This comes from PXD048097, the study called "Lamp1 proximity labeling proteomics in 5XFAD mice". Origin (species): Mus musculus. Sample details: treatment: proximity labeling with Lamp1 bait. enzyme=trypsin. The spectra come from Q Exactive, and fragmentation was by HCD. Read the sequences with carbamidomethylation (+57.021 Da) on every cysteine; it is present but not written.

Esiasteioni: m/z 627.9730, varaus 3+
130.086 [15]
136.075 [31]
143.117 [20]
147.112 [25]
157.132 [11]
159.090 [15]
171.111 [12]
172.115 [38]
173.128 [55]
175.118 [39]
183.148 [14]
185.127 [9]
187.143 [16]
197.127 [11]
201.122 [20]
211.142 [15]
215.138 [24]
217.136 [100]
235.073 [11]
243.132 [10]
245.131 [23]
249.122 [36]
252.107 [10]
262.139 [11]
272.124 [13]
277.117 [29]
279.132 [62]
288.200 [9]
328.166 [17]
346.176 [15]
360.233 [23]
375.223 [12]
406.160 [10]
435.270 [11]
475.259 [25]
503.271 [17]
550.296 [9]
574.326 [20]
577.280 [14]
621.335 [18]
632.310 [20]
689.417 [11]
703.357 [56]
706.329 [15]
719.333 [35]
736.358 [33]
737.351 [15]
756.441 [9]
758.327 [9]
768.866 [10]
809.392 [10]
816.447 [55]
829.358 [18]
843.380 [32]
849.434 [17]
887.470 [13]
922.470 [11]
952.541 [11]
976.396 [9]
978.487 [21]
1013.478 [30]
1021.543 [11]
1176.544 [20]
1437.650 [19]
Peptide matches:
  MLTVGGFYGLHESDLDK: 0.99
Modifications: none; Chemical formula: C84H128N20O27S; Monoisotopic mass: 1880.8978 Da; Explained intensity: 31%; Cleavages seen: 11 of 16; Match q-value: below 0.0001; Precursor neutral mass: 1880.897 Da
Fragment matches: 130.086 (y1-NH3), 136.075 (imm. Y), 147.112 (y1), 217.136 (a2), 245.131 (b2), 262.139 (y2), 328.166 (b3-H2O), 346.176 (b3), 375.223 (y3), 577.280 (y5), 706.329 (y6), 719.333 (y13^2), 768.866 (y14^2), 843.380 (y7), 1013.478 (y9), 1176.544 (y10), 1437.650 (y13)